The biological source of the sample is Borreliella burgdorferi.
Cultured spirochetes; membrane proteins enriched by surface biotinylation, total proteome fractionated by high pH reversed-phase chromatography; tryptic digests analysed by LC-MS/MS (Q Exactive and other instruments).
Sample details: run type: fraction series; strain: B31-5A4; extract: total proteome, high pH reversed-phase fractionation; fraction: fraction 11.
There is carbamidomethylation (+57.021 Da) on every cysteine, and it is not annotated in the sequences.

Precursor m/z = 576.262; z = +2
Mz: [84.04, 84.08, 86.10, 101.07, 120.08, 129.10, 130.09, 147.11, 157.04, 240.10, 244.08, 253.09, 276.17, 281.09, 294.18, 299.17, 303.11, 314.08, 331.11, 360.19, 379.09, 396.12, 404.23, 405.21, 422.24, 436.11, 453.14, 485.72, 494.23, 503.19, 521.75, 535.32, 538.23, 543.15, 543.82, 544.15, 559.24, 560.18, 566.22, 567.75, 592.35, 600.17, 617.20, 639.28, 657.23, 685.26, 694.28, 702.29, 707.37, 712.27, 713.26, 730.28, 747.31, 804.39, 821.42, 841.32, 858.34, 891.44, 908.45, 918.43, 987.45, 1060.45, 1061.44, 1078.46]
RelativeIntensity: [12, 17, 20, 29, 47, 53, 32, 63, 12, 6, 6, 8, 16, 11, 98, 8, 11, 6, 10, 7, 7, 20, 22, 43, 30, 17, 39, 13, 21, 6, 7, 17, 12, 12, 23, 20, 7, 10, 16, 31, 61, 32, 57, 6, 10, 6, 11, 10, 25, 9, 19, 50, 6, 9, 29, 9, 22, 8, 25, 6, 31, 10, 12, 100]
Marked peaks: no assignments
Match: none found